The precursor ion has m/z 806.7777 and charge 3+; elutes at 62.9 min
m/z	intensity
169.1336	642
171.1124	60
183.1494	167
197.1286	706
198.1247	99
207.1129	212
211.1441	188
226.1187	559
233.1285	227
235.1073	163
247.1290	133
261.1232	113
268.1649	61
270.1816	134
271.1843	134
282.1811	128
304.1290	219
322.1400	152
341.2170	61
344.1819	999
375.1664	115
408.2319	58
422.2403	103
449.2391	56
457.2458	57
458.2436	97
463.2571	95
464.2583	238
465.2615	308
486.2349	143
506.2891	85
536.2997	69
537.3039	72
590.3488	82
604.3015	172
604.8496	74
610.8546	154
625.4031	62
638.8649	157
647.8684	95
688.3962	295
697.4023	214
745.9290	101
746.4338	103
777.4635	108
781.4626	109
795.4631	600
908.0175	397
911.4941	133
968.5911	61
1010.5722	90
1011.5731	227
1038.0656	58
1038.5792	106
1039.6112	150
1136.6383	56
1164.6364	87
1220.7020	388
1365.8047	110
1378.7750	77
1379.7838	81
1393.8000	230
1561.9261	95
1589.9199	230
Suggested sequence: VPVDRPIPHPVSVPVPQPYPVE, probability 90%
Mass error: +0.2 ppm
Backbone bonds with an ion: 10 of 21
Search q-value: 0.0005
Species: Hermetia illucens
Order not shown by the fragments: V1-P2, V3-I7, P8-H9, P10-S12, P16-Q17, P18-Y19, V21-E22
Assignments: 169.1336 a2, 183.1494 PI-CO internal, 197.1286 b2, 198.1247 PQ-CO internal, 211.1441 PI internal, 226.1187 PQ internal, 233.1285 PY-CO internal, 247.1290 y2, 261.1232 PY internal, 344.1819 y3, 422.2403 PVPQ internal, 457.2458 PYPV internal, 486.2349 PQPY internal, 506.2891 b9++, 604.3015 y5, 638.8649 b12-H2O++, 647.8684 b12++, 688.3962 b13-H2O++, 697.4023 b13++, 745.9290 b14++, 746.4338 b14++ isotope, 777.4635 b7, 795.4631 b15++, 908.0175 b17++, 1011.5731 b9, 1365.8047 a13, 1393.8000 b13, 1561.9261 a15, 1589.9199 b15

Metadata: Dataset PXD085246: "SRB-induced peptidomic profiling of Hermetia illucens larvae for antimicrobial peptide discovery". organism=Hermetia illucens. The study looks for antimicrobial peptides that black soldier fly larvae make when challenged with the sulfate-reducing bacterium Desulfovibrio vulgaris. Fifth-instar larvae injected with D. vulgaris were compared with untreated control larvae by peptidomics, and upregulated peptides were screened as antimicrobial candidates. Whole larvae collected 24 h after injection were ground in liquid nitrogen and lysed in 8 M urea with protease inhibitor, sonicated and centrifuged; peptides were collected by ultrafiltration and analysed by EASY-nLC 1200 nanoLC-MS/MS on a Q Exactive HF-X. Experimental condition: material: whole larvae; time: fifth-instar larvae, 24 h after challenge; treatment: untreated control; extract: 8 M urea lysate, ultrafiltration filtrate (peptides). Take into account that no protease digestion was applied to these peptides. Fragmentation by HCD; spectra measured on Q Exactive HF-X.